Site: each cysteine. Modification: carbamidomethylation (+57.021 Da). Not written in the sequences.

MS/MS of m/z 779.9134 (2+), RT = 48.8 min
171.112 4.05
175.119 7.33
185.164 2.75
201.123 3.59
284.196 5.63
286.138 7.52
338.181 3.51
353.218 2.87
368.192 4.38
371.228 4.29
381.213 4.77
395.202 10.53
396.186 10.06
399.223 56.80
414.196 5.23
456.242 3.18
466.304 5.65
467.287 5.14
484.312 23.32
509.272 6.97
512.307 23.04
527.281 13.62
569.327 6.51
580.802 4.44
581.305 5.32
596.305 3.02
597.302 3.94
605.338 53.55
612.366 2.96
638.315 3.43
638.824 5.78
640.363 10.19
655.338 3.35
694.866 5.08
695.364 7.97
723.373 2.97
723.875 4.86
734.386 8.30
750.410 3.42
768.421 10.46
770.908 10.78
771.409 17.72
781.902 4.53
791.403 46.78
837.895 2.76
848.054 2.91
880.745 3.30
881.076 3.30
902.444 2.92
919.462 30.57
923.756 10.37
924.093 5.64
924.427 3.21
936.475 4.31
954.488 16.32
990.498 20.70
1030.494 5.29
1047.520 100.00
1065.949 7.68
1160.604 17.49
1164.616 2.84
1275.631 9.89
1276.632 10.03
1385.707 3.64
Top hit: LGLDIGAQGEPLGYR (almost certain)
Elemental formula: C69H111N19O22 | Precursor error: -1.8 ppm | Intensity explained: 82% | Cleavages seen: 13 of 14 | Protein: Catenin beta-1 (CTNNB1, P35222) | Location: 696-710 | Organism: Homo sapiens
Matched peaks:
171.112 4.05 (b2)
175.119 7.33 (y1)
185.164 2.75 (?)
201.123 3.59 (?)
284.196 5.63 (b3)
286.138 7.52 (int(GLD))
338.181 3.51 (y2)
353.218 2.87 (?)
368.192 4.38 (?)
371.228 4.29 (a4)
381.213 4.77 (b4-18)
395.202 10.53 (y3)
396.186 10.06 (?)
399.223 56.80 (b4)
414.196 5.23 (?)
456.242 3.18 (?)
466.304 5.65 (?)
467.287 5.14 (?)
484.312 23.32 (a5)
509.272 6.97 (?)
512.307 23.04 (b5)
527.281 13.62 (?)
569.327 6.51 (b6)
580.802 4.44 (y11^2+)
581.305 5.32 (y11^2+ isotope)
596.305 3.02 (?)
597.302 3.94 (?)
605.338 53.55 (y5)
612.366 2.96 (a7)
638.315 3.43 (y12^2+)
638.824 5.78 (?)
640.363 10.19 (b7)
655.338 3.35 (?)
694.866 5.08 (y13^2+)
695.364 7.97 (y13^2+ isotope)
723.373 2.97 (y14^2+)
723.875 4.86 (y14^2+ isotope)
734.386 8.30 (y6)
750.410 3.42 (b8-18)
768.421 10.46 (b8)
770.908 10.78 (precursor-18^2+)
771.409 17.72 (precursor-18^2+ isotope)
781.902 4.53 (?)
791.403 46.78 (y7)
837.895 2.76 (?)
848.054 2.91 (?)
880.745 3.30 (?)
881.076 3.30 (?)
902.444 2.92 (?)
919.462 30.57 (y8)
923.756 10.37 (?)
924.093 5.64 (?)
924.427 3.21 (?)
936.475 4.31 (b10-18)
954.488 16.32 (b10)
990.498 20.70 (y9)
1030.494 5.29 (y10-17)
1047.520 100.00 (y10)
1065.949 7.68 (?)
1160.604 17.49 (y11)
1164.616 2.84 (b12)
1275.631 9.89 (y12)
1276.632 10.03 (y12 isotope)
1385.707 3.64 (?)

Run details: Biological source: Homo sapiens. Ion dissociation was performed by HCD.